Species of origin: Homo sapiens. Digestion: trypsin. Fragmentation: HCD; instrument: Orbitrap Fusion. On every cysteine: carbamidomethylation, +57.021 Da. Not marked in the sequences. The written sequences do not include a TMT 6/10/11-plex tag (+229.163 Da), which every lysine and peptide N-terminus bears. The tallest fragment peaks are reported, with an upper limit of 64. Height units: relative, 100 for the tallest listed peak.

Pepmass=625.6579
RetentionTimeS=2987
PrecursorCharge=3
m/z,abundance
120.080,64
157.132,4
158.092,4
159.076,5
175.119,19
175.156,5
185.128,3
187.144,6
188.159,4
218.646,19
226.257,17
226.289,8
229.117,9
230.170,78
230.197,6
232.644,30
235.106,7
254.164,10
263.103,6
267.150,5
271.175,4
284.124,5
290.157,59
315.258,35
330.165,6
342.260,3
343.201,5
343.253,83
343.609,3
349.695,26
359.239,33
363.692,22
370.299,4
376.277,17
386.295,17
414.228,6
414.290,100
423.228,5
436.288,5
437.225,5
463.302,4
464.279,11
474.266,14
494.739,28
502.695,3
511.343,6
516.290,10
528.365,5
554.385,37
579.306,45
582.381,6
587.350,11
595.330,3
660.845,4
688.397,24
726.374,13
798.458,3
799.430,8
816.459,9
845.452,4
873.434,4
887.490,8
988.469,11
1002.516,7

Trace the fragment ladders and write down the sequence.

Precursor record: m/z 625.6579 | charge 3+ | neutral mass 1873.952 Da.

y ladder, starting at 19.018 for water plus a proton, read from the C-terminus:
y1 175.119: +156.101 = R
y3 359.239: +184.120 = a gap consistent with A + L/I
y4 474.266: +115.027 = D
y5 587.350: +113.084 = L/I
y6 688.397: +101.047 = T
y7 816.459: +128.062 = Q
y8 887.490: +71.031 = A
y9 1002.516: +115.026 = D
What remains between the final y ion and the whole peptide (MH+)? 872.44 = a gap, not read here

Stepping through the b ions from the N-terminus, beginning from a proton (1.007):
b2 464.279: +463.272 = a gap consistent with A + Y, or F + S, or H + P, after taking off the terminal +229.16
b3 579.306: +115.027 = D
b4 726.374: +147.068 = F
b5 873.434: +147.060 = F
b6 988.469: +115.035 = D

Together the steps give <463.272>DFFDAQTLD<184.120>R, with each open stretch written as its mass. Read L as L or I.

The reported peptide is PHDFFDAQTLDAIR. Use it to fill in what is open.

The gap of 463.272 is (+229.16)-PH, calculated 463.275.
The gap of 184.120 is AI, calculated 184.121.
Total: 1873.953 Da calculated, 1873.952 Da from the precursor.

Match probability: 0.99
Fragment matches: imm. F (120.080); int(AI-CO) (157.132); y(1)-NH3 (158.092); y(1) (175.119); int(AI) (185.128); int(LD) (229.117); tag ion (230.170); b(2)++ (232.644); int(DF-CO) (235.106); int(DF) (263.103); y(2)-NH3 (271.175); b(3)++ (290.157); int(TLD) (330.165); y(3) (359.239); b(4)++ (363.692); a(2) (436.288); b(5)++ (437.225); b(2) (464.279); y(4) (474.266); b(6)++ (494.739); b(3) (579.306); y(5) (587.350); y(6) (688.397); b(4) (726.374); y(7)-NH3 (799.430); y(7) (816.459); a(5) (845.452); b(5) (873.434); y(8) (887.490); b(6) (988.469); y(9) (1002.516)